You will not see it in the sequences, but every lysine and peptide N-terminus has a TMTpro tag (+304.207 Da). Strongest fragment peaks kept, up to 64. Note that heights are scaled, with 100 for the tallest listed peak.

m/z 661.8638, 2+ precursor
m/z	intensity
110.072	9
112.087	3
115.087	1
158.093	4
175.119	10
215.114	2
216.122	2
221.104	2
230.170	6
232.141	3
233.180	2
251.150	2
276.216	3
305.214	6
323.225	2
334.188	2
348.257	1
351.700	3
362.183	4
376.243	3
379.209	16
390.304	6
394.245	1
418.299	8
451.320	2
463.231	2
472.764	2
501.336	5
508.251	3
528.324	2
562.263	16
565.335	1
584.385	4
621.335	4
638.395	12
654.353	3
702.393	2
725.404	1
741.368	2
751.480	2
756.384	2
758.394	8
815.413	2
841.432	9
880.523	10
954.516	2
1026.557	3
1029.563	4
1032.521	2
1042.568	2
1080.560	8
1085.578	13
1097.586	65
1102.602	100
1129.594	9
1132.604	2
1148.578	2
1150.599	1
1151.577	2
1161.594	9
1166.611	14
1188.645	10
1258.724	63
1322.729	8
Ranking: {"LM[Oxidation]HLEFGR": "near certain, 99%"}
Formula: C53[13C]7H96N14[15N]2O15S; Error: -0.5 ppm; Share of listed intensity explained: 26%; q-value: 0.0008; Species: Homo sapiens
Marked peaks:
110.072	9	imm H
112.087	3	imm R-NH3
115.087	1	?
158.093	4	y1-NH3
175.119	10	y1
215.114	2	y2-NH3
216.122	2	?
221.104	2	?
230.170	6	?
232.141	3	y2
233.180	2	?
251.150	2	?
276.216	3	?
305.214	6	cleaved tag
323.225	2	?
334.188	2	?
348.257	1	?
351.700	3	?
362.183	4	y3-NH3
376.243	3	?
379.209	16	y3
390.304	6	a1
394.245	1	?
418.299	8	b1
451.320	2	?
463.231	2	?
472.764	2	b5^2
501.336	5	b2-CH4SO
508.251	3	y4
528.324	2	?
562.263	16	?
565.335	1	b2
584.385	4	?
621.335	4	y5
638.395	12	b3-CH4SO
654.353	3	?
702.393	2	b3
725.404	1	?
741.368	2	y6-NH3
751.480	2	b4-CH4SO
756.384	2	?
758.394	8	y6
815.413	2	?
841.432	9	y7-CH4SO
880.523	10	b5-CH4SO
954.516	2	?
1026.557	3	?
1029.563	4	?
1032.521	2	?
1042.568	2	?
1080.560	8	?
1085.578	13	?
1097.586	65	?
1102.602	100	?
1129.594	9	?
1132.604	2	?
1148.578	2	?
1150.599	1	?
1151.577	2	?
1161.594	9	?
1166.611	14	?
1188.645	10	?
1258.724	63	?
1322.729	8	precursor

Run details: The sample under study is from Homo sapiens. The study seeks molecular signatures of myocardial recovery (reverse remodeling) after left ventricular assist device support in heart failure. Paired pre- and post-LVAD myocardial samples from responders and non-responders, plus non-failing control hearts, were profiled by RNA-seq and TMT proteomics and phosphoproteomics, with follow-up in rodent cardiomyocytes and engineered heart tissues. Protease used: trypsin. MS instrument: Q Exactive HF-X. Where isotope peaks gave a fragment's charge, it was converted to its singly charged m/z.